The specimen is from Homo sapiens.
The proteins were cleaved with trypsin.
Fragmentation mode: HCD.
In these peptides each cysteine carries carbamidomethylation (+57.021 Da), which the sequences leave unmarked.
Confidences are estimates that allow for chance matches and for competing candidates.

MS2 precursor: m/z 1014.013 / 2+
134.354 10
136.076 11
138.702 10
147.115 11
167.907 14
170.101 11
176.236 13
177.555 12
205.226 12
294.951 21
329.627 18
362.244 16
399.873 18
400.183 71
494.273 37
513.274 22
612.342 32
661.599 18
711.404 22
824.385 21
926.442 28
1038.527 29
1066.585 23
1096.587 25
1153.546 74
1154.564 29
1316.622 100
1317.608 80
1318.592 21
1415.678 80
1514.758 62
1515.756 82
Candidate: GAQ[Deamidated]AAIVVYDITNTDTFAR
Reliability: 90%
Mods: deamidation on Q3 | Cleavages seen: 8 of 18 | Organism: Homo sapiens | Precursor neutral mass: 2026.011 Da | Residues whose order the peaks leave open: G1-A5, I11-T12, N13-D15, T16-R19
Peak annotations:
134.354 10 ?
136.076 11 imm(Y)
138.702 10 ?
147.115 11 ?
167.907 14 ?
170.101 11 ?
176.236 13 ?
177.555 12 ?
205.226 12 ?
294.951 21 ?
329.627 18 ?
362.244 16 ?
399.873 18 ?
400.183 71 b5
494.273 37 y4
513.274 22 b6
612.342 32 b7
661.599 18 ?
711.404 22 b8
824.385 21 y7
926.442 28 ?
1038.527 29 y9
1066.585 23 ?
1096.587 25 ?
1153.546 74 y10
1154.564 29 ?
1316.622 100 y11
1317.608 80 ?
1318.592 21 ?
1415.678 80 y12
1514.758 62 y13
1515.756 82 b15-18